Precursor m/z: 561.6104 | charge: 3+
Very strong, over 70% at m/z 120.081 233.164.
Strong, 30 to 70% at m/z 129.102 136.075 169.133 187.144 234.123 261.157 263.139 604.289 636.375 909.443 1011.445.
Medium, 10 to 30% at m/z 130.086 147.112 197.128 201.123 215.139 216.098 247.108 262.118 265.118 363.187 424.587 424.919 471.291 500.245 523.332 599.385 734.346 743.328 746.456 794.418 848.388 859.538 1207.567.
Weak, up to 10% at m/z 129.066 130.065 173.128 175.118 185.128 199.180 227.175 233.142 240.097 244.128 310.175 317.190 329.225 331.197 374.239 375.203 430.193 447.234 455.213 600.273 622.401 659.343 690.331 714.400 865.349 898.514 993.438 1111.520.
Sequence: FITNPVYNSFHSEK
Estimated confidence: near certain, 99%
Intensity explained: 42%
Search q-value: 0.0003
From protein: Protein PBN1 (PBN1, P25580)
Precursor neutral mass: 1681.809 Da
What each peak is: immonium F 120.081, y1-H2O 129.102, y1-NH3 130.086, immonium Y 136.075, y1 147.112, a2 233.164, b2 261.157, y3 363.187, y4 500.245, y10++ 604.289, y6 734.346, y7 848.388, y8-H2O 993.438, y8 1011.445, y10 1207.567

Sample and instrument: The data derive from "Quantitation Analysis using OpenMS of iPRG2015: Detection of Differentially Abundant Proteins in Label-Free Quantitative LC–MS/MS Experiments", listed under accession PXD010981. Organism(s): Saccharomyces cerevisiae. Digestion was done with trypsin. Peptides were fragmented with HCD and the spectra were recorded on Q Exactive.